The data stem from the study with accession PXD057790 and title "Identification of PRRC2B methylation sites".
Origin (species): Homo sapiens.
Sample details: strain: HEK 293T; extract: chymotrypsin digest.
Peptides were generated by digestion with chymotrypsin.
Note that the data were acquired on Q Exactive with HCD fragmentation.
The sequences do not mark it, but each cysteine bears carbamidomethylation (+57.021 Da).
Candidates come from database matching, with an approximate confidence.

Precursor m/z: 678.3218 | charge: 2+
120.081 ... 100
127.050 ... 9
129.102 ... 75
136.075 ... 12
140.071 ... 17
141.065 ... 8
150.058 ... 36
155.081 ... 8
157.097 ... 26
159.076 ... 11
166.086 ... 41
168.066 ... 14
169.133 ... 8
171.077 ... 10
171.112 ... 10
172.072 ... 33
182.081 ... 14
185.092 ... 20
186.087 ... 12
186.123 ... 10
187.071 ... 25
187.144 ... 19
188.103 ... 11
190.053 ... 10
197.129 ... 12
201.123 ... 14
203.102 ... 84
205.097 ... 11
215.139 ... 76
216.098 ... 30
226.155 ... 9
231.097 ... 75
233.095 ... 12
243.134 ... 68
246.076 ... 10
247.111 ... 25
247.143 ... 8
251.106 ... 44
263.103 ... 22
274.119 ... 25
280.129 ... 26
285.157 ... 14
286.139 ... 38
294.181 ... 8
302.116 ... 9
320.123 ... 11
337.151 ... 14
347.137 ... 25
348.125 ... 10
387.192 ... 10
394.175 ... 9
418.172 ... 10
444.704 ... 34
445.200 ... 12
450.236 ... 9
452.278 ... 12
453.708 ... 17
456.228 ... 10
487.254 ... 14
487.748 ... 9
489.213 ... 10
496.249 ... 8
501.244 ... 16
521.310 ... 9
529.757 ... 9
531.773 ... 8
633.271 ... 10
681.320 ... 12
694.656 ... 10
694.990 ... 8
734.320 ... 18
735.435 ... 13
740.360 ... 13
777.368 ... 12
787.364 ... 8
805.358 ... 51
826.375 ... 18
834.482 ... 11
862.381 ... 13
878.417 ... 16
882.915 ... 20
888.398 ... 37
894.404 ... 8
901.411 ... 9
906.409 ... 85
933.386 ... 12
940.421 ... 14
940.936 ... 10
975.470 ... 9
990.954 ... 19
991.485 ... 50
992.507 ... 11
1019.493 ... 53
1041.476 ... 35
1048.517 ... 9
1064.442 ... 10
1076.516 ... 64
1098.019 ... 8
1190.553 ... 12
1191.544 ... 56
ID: TSARGCTATLGNF
Posterior probability: 99%
Other candidates: n/a
Modified residues: only the fixed ones
Error: -0.7 ppm
Cleavages seen: 8 of 12
From protein: Small ribosomal subunit protein uS5 (RPS2, P15880)
Precursor neutral mass: 1354.629 Da
Annotated peaks: 166.086 (y(1)), 280.129 (y(2)), 337.151 (y(3)), 450.236 (y(4)), 940.421 (y(9)), 633.271 (b(6)), 734.320 (b(7)), 805.358 (b(8)), 906.409 (b(9)), 453.708 (b(9)++), 1019.493 (b(10)), 1076.516 (b(11)), 1190.553 (b(12)), 263.103 (y(2)-NH3), 320.123 (y(3)-NH3), 171.077 (b(2)-H2O), 394.175 (b(8)-H2O++), 888.398 (b(9)-H2O), 444.704 (b(9)-H2O++), 445.200 (b(9)-NH3++), 501.244 (b(10)-H2O++), 529.757 (b(11)-H2O++), 777.368 (a(8)), 878.417 (a(9)), 1048.517 (a(11)), 285.157 (int(LGN)), 120.081 (imm F)